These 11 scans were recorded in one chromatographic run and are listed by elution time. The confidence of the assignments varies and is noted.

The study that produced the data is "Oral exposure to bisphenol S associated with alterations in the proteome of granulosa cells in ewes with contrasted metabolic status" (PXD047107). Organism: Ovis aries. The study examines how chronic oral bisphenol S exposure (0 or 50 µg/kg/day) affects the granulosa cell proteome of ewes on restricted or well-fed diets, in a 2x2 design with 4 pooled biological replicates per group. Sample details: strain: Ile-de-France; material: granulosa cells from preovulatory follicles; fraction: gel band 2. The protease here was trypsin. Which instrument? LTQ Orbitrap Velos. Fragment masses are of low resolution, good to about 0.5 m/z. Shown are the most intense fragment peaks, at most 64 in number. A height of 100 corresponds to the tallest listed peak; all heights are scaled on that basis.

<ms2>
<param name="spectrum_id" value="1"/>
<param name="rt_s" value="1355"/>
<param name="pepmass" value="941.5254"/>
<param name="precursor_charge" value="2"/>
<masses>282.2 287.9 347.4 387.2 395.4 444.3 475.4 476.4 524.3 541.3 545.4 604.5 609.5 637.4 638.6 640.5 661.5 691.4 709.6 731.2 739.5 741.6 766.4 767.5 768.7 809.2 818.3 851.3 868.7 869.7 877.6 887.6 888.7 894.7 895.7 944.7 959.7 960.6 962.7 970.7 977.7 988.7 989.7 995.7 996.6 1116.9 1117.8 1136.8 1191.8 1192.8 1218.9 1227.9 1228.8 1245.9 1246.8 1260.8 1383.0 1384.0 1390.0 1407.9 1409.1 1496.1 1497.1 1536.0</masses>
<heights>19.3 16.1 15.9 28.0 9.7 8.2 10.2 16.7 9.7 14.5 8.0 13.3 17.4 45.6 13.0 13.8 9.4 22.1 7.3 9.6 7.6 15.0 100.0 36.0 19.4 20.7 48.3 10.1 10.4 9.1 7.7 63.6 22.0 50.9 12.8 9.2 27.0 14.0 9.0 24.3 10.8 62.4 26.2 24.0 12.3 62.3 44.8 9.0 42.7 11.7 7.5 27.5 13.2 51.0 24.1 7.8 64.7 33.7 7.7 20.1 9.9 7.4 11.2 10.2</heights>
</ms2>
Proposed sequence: LC[+71.0371]VLHEKTPVSEKVTK
Confidence: likely, 75%
Could also be: nothing close
Peak annotations:
* 347.4 = y3 +VTK
* 475.4 = y4 +K
* 604.5 = y5 +E
* 691.4 = y6 +S
* 887.6 = y8 +PV
* 444.3 = y8(2+)
* 988.7 = y9 +T
* 1116.9 = y10 +K
* 1245.9 = y11 +E
* 1383.0 = y12 +H
* 1496.1 = y13 +L
* 387.2 = b3 +LC[+71.0371]V
* 637.4 = b5 +LH
* 766.4 = b6 +E
* 894.7 = b7 +K
* 995.7 = b8 +T
* 1191.8 = b10 +PV
* 1407.9 = b12 +SE
* 1536.0 = b13 +K
* 818.3 = b14(2+) +V
* 868.7 = b15(2+) +T
* 970.7 = y9-H2O
* 1227.9 = y11-H2O
* 739.5 = y13-H2O(2+)
* 877.6 = b7-NH3
* 977.7 = b8-H2O
* 1260.8 = b11-H2O
* 1390.0 = b12-H2O
* 609.5 = a5
* 638.6 = b5 iso1
* 767.5 = b6 iso1
* 888.7 = y8 iso1
* 895.7 = b7 iso1
* 989.7 = y9 iso1
* 996.6 = b8 iso1
* 1117.8 = y10 iso1
* 1192.8 = b10 iso1
* 1228.8 = y11-H2O iso1
* 1246.8 = y11 iso1
* 1384.0 = y12 iso1
* 1409.1 = b12 iso1

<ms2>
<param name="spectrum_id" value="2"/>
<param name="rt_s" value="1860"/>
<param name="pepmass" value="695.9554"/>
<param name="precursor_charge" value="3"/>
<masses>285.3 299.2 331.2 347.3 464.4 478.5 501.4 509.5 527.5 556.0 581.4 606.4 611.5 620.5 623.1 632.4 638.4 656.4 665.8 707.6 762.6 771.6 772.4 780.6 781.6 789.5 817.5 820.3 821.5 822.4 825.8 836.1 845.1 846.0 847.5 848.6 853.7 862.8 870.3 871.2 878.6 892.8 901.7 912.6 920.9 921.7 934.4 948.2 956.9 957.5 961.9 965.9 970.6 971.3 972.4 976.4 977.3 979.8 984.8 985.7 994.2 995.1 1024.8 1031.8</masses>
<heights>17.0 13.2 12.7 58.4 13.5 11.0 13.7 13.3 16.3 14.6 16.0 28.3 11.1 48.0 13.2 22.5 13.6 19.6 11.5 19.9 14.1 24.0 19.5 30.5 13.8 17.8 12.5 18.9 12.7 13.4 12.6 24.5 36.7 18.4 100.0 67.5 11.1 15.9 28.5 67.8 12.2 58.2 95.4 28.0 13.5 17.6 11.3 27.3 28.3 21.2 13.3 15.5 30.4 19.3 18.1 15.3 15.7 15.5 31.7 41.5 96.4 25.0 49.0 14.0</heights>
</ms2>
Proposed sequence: VGQLEEQC[+57.0215]QEPC[+57.0215]QDTVK plus a calcium ion in place of two protons (+37.947 Da), site not determined
Confidence: probable, 90%
Could also be: nothing close
Peak annotations:
* 347.3 = y3 +TVK
* 847.5 = y7
* 976.4 = y8 +E
* 780.6 = y12(2+)
* 845.1 = y13(2+) +E
* 901.7 = y14(2+) +L
* 994.2 = y16(2+) +GQ
* 285.3 = b3 +VGQ
* 527.5 = b5 +LE
* 822.4 = b7 +E[+37.9469]Q
* 556.0 = b9(2+) +C[+57.0215]Q
* 620.5 = b10(2+) +E
* 870.3 = b14(2+)
* 920.9 = b15(2+) +T
* 970.6 = b16(2+) +V
* 848.6 = y7 iso1

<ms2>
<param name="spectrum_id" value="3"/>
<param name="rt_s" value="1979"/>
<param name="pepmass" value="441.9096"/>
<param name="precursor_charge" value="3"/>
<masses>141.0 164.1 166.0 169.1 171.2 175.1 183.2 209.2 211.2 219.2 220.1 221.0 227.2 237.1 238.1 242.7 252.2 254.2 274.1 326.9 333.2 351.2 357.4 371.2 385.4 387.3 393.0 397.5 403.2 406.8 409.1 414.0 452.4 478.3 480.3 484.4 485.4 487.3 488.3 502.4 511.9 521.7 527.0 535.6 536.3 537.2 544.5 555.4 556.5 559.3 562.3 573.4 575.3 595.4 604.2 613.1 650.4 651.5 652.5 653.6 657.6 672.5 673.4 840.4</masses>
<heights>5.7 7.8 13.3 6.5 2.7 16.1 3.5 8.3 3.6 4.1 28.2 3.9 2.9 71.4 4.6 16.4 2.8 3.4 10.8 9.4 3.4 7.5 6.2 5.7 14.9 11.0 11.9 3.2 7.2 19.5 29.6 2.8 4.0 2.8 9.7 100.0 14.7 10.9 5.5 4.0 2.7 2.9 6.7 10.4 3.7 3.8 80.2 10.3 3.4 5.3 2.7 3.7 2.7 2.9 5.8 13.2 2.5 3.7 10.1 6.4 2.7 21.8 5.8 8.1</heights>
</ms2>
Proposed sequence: VHNEGLPAPIVR, carrying a sodium ion in place of a proton (+21.982 Da) at an undetermined site
Confidence: probable, 90%
Could also be: nothing close
Peak annotations:
* 175.1 = y1 +R
* 274.1 = y2 +V
* 387.3 = y3 +I
* 484.4 = y4 +P
* 555.4 = y5 +A
* 652.5 = y6 +P
* 326.9 = y6(2+)
* 487.3 = y9(2+) +E[+21.9819]GL
* 544.5 = y10(2+) +N
* 613.1 = y11(2+) +H
* 409.1 = y11(3+)
* 237.1 = b2 +VH
* 351.2 = b3 +N
* 559.3 = b5 +E[+21.9819]G
* 672.5 = b6 +L
* 385.4 = b7(2+) +P
* 840.4 = b8 +A
* 575.3 = b11(2+) +PIV
* 333.2 = b3-H2O
* 209.2 = a2
* 242.7 = y4(2+) or b4-H2O(2+)
* 485.4 = y4 iso1
* 556.5 = y5 iso1
* 673.4 = b6 iso1

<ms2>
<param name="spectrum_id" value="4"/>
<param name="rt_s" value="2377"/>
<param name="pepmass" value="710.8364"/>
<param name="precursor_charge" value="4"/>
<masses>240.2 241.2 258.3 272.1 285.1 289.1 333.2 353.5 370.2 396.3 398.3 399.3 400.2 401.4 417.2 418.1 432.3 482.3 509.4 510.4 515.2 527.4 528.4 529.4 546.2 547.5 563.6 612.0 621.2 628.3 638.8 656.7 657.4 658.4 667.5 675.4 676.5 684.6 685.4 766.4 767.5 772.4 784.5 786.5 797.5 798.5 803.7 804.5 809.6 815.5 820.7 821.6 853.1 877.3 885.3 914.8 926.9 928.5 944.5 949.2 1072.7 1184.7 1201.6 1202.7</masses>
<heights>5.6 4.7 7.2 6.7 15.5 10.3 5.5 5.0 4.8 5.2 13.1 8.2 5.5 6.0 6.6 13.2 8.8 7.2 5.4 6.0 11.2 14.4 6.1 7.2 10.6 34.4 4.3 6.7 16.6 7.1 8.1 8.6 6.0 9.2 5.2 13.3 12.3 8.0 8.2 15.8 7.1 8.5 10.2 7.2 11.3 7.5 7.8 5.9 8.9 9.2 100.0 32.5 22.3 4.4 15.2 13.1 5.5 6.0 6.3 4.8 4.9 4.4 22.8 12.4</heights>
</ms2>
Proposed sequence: VGQLEEQC[+57.0215]QEPC[+71.0371]QDTVKIHDVTGR
Confidence: likely, 70%
Could also be: nothing close
Peak annotations:
* 333.2 = y3 +TGR
* 432.3 = y4 +V
* 684.6 = y6 +HD
* 797.5 = y7 +I
* 563.6 = y10(2+) +TVK
* 621.2 = y11(2+) +D
* 515.2 = y13(3+) +C[+71.0371]Q
* 820.7 = y14(2+) +P
* 885.3 = y15(2+) +E
* 949.2 = y16(2+) +Q
* 853.1 = y21(3+)
* 914.8 = y23(3+) +GQ
* 398.3 = b4
* 527.4 = b5 +E
* 784.5 = b7 +EQ
* 944.5 = b8 +C[+57.0215]
* 1072.7 = b9 +Q
* 1201.6 = b10 +E
* 529.4 = y5-H2O
* 509.4 = b5-H2O
* 510.4 = b5-NH3
* 1184.7 = b10-NH3
* 547.5 = y14(3+) or y5
* 766.4 = b7-H2O or y19-H2O(3+)
* 528.4 = b5 iso1
* 798.5 = y7 iso1
* 1202.7 = b10 iso1

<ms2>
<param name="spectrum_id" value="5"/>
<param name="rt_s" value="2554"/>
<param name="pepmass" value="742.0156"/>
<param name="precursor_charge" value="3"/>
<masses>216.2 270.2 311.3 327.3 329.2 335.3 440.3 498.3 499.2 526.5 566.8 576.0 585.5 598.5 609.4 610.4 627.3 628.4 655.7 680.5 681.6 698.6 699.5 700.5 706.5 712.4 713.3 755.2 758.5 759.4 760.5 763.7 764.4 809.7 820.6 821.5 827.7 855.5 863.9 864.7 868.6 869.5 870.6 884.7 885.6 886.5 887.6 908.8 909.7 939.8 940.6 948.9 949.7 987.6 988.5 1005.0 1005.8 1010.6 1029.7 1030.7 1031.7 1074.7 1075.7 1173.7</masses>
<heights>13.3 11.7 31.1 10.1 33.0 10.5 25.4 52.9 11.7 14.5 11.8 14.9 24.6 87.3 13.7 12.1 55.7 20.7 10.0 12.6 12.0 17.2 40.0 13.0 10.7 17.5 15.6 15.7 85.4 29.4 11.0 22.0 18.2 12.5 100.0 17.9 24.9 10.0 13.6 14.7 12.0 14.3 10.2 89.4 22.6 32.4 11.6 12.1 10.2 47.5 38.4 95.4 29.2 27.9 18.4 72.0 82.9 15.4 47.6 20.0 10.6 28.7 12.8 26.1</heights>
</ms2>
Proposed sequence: SKIQKLESDVSTQMEYC[+57.0215]R + a sodium ion in place of a proton (+21.982 Da) (site open)
Confidence: probable, 90%
Could also be: nothing close
Peak annotations:
* 335.3 = y2 +C[+57.0215]R
* 498.3 = y3 +Y
* 627.3 = y4 +E
* 758.5 = y5 +M
* 886.5 = y6 +Q
* 987.6 = y7 +T
* 1074.7 = y8 +S
* 1173.7 = y9 +V
* 699.5 = y11(2+) +SD[+21.9819]
* 820.6 = y13(2+) +LE
* 884.7 = y14(2+) +K
* 948.9 = y15(2+) +Q
* 1005.0 = y16(2+) +I
* 216.2 = b2 +SK
* 329.2 = b3 +I
* 585.5 = b5 +QK
* 698.6 = b6 +L
* 827.7 = b7 +E
* 526.5 = b9(2+) +SD[+21.9819]
* 576.0 = b10(2+) +V
* 863.9 = b15(2+)
* 609.4 = y4-H2O
* 868.6 = y6-H2O
* 869.5 = y6-NH3
* 311.3 = b3-H2O
* 440.3 = b4-NH3
* 680.5 = b6-H2O
* 809.7 = b7-H2O
* 499.2 = y3 iso1
* 628.4 = y4 iso1
* 759.4 = y5 iso1
* 870.6 = y6-NH3 iso1
* 887.6 = y6 iso1
* 988.5 = y7 iso1
* 1075.7 = y8 iso1

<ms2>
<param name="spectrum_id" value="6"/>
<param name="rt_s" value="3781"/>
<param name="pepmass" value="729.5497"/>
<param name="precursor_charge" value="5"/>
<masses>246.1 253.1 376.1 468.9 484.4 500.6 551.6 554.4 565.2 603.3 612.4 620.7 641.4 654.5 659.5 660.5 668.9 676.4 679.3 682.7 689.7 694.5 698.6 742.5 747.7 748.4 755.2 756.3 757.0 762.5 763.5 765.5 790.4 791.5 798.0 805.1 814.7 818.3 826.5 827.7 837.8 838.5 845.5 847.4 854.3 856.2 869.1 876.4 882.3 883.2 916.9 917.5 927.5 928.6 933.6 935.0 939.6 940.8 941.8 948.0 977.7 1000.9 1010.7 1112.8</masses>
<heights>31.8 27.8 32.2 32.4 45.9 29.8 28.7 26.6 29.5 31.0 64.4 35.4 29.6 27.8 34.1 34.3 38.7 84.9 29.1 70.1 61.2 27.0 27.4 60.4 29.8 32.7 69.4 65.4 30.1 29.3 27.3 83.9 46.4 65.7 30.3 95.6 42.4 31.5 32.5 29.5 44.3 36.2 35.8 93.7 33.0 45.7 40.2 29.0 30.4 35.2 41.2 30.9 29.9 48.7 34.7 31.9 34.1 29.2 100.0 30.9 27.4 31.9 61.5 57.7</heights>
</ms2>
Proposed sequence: LRVDKNSWQEGDTYAC[+71.0371]VVMHEALHNHYTQK
Confidence: likely, 65%
Could also be: nothing close
Peak annotations:
* 376.1 = y3 +TQK
* 676.4 = y5 +HY
* 790.4 = y6 +N
* 927.5 = y7 +H
* 484.4 = b4
* 612.4 = b5 +K
* 500.6 = b8(2+) +NSW
* 765.5 = b13(2+)
* 253.1 = b2-NH3

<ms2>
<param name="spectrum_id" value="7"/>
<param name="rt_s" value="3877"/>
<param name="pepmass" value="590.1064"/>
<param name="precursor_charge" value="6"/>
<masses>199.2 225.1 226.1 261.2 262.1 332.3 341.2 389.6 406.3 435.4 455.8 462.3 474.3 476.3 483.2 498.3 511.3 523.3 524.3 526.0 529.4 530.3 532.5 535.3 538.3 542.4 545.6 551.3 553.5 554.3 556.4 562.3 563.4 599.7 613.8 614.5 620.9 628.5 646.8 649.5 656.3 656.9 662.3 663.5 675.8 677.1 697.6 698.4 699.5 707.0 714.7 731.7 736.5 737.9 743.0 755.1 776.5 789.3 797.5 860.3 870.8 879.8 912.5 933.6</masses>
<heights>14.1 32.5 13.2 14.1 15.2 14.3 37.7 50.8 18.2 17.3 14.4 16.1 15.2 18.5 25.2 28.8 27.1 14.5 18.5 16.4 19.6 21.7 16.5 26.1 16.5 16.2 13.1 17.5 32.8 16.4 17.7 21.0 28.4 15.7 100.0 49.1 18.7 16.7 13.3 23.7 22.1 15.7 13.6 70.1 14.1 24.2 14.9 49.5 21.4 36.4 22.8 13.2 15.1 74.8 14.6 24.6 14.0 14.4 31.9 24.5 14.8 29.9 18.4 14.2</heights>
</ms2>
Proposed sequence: SHC[+57.0215]IAEVDKDAVPENLPPLTADFAEDKEVC[+57.0215]K with a calcium ion in place of two protons (+37.947 Da) (unlocalised)
Confidence: probable, 90%
Could also be: nothing close
Peak annotations:
* 406.3 = y3 +VC[+57.0215]K
* 535.3 = y4 +E
* 663.5 = y5 +K
* 707.0 = y12(2+)
* 737.9 = y19(3+)
* 225.1 = b2 +SH
* 498.3 = b4 +C[+57.0215]I
* 698.4 = b6 +AE
* 797.5 = b7 +V
* 912.5 = b8 +D
* 613.8 = b11(2+) +KDA
* 551.3 = b5-H2O
* 699.5 = b6 iso1

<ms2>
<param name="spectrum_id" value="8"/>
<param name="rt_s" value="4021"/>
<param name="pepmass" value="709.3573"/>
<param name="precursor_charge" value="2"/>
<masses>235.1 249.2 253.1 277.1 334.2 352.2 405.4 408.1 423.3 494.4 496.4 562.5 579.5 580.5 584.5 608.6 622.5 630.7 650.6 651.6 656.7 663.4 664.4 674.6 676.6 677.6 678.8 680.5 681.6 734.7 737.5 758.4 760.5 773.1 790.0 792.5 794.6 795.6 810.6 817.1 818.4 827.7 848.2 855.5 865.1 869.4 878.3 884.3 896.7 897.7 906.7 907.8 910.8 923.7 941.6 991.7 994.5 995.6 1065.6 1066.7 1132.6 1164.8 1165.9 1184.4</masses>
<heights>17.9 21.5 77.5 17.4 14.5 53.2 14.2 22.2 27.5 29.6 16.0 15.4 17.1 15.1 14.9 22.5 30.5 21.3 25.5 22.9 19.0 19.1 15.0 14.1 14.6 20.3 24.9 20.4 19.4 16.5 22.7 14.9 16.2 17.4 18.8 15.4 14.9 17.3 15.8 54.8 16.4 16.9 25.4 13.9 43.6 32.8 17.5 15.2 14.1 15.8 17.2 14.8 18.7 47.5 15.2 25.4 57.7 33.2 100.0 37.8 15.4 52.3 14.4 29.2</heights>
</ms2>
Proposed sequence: DHVAAWDTIFNK picked at isotope +1
Confidence: probable, 90%
Could also be: nothing close
Matched intensity: 45%
Peak annotations:
* 408.1 = y3 +FNK
* 622.5 = y5 +TI
* 737.5 = y6 +D
* 923.7 = y7 +W
* 994.5 = y8 +A
* 1065.6 = y9 +A
* 1164.8 = y10 +V
* 253.1 = b2 +DH
* 352.2 = b3 +V
* 423.3 = b4 +A
* 494.4 = b5 +A
* 680.5 = b6 +W
* 795.6 = b7 +D
* 235.1 = b2-H2O
* 334.2 = b3-H2O
* 405.4 = b4-H2O
* 991.7 = b9-H2O
* 995.6 = y8 iso1
* 1066.7 = y9 iso1
* 1165.9 = y10 iso1

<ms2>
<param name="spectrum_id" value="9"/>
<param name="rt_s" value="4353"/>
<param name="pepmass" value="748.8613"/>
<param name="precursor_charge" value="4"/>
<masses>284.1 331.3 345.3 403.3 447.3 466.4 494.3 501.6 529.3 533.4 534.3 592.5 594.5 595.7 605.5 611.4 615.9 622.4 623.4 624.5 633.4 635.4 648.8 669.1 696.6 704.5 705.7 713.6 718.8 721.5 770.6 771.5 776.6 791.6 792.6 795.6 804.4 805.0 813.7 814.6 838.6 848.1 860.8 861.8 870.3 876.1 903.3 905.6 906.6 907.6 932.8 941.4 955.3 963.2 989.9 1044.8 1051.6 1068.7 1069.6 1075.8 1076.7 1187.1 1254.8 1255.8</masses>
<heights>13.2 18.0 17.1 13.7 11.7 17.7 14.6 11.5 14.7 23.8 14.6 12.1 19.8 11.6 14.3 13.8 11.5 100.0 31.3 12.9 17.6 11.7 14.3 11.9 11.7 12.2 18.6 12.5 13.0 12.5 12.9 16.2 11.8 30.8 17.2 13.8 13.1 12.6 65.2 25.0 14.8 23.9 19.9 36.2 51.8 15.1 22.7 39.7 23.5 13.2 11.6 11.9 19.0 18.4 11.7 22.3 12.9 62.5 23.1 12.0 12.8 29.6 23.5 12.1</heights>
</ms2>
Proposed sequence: KYC[+57.0215]GIPGEYWLGNDKISQLTNMGPTK with a sodium ion in place of a proton (+21.982 Da); the site is not settled
Confidence: probable, 90%
Could also be: nothing close
Peak annotations:
* 345.3 = y3 +PTK
* 533.4 = y5 +MG
* 861.8 = y8 +LTN
* 1076.7 = y10 +SQ
* 813.7 = y15(2+)
* 870.3 = y16(2+) +L
* 963.2 = y17(2+) +W
* 1044.8 = y18(2+) +Y
* 848.1 = y23(3+)
* 622.4 = b5
* 776.6 = b7 +PG
* 905.6 = b8 +E
* 1068.7 = b9 +Y
* 1254.8 = b10 +W
* 838.6 = b14(2+)
* 605.5 = b5-NH3
* 1051.6 = b9-NH3
* 623.4 = b5 iso1
* 906.6 = b8 iso1
* 1069.6 = b9 iso1
* 1255.8 = b10 iso1

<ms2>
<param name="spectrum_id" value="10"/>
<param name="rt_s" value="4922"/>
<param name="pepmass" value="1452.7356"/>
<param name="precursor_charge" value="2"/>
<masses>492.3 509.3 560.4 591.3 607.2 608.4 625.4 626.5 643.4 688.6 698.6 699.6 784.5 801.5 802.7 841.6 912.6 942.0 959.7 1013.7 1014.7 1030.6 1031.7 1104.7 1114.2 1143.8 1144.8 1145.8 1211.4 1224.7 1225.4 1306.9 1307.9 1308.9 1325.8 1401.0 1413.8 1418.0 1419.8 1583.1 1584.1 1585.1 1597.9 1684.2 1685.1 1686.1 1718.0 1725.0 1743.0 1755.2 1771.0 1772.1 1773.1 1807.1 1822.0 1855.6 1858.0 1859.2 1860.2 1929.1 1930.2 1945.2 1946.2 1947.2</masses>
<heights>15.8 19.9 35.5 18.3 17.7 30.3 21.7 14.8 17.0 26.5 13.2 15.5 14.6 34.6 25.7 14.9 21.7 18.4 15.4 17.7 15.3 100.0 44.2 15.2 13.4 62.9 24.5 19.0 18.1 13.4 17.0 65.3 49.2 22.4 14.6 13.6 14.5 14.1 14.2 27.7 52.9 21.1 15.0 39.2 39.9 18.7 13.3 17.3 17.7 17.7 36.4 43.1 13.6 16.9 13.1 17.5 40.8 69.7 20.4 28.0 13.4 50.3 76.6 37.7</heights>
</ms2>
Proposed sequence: NNVESVSQTSSSTFEYITQLKNIWK picked at isotope +1
Confidence: probable, 85%
Could also be: nothing close
Matched intensity: 48%
Peak annotations:
* 560.4 = y4
* 688.6 = y5 +K
* 801.5 = y6 +L
* 1030.6 = y8 +TQ
* 1143.8 = y9 +I
* 1306.9 = y10 +Y
* 1684.2 = y13 +TFE
* 1771.0 = y14 +S
* 1858.0 = y15 +S
* 1945.2 = y16 +S
* 643.4 = b6
* 1597.9 = b15
* 784.5 = y6-NH3
* 912.6 = y7-NH3
* 1013.7 = y8-NH3
* 1418.0 = y11-H2O
* 625.4 = b6-H2O
* 841.6 = b8-NH3
* 1031.7 = y8 iso1
* 1144.8 = y9 iso1
* 1307.9 = y10 iso1
* 1685.1 = y13 iso1
* 1772.1 = y14 iso1

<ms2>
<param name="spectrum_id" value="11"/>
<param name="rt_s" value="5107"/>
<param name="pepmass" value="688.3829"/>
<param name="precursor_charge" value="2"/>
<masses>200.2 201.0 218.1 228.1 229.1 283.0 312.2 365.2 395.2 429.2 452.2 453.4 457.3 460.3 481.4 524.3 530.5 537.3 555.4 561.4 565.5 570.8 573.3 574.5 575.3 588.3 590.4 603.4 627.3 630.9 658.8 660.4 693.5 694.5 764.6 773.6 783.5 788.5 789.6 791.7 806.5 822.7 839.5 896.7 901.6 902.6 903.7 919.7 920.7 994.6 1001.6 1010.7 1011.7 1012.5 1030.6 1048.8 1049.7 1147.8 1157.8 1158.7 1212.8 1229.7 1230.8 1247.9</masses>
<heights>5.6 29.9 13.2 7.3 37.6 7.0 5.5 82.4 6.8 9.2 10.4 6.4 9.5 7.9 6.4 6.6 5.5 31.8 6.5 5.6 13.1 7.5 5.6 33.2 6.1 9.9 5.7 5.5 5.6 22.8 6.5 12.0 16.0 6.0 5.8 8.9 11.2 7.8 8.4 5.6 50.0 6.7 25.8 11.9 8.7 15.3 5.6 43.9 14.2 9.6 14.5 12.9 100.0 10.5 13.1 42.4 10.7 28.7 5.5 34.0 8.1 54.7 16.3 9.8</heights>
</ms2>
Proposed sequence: N[+0.9840]IVEILRGDFAK
Confidence: confident, 99%
Could also be: nothing close
Matched intensity: 80%
Peak annotations:
* 218.1 = y2 +AK
* 365.2 = y3 +F
* 537.3 = y5 +GD
* 693.5 = y6 +R
* 806.5 = y7 +L
* 919.7 = y8 +I
* 460.3 = y8(2+)
* 1048.8 = y9 +E
* 1147.8 = y10 +V
* 574.5 = y10(2+)
* 630.9 = y11(2+) +I
* 229.1 = b2 +N[+0.9840]I
* 457.3 = b4 +VE
* 839.5 = b7 +ILR
* 896.7 = b8 +G
* 1011.7 = b9 +D
* 1158.7 = b10 +F
* 1229.7 = b11 +A
* 200.2 = y2-H2O
* 788.5 = y7-H2O
* 789.6 = y7-NH3
* 901.6 = y8-H2O
* 902.6 = y8-NH3
* 1030.6 = y9-H2O
* 565.5 = y10-H2O(2+)
* 822.7 = b7-NH3
* 994.6 = b9-NH3
* 1212.8 = b11-NH3
* 429.2 = a4
* 201.0 = a2 or y2-NH3
* 694.5 = y6 iso1
* 903.7 = y8-NH3 iso1
* 920.7 = y8 iso1
* 1012.5 = b9 iso1
* 1049.7 = y9 iso1
* 1230.8 = b11 iso1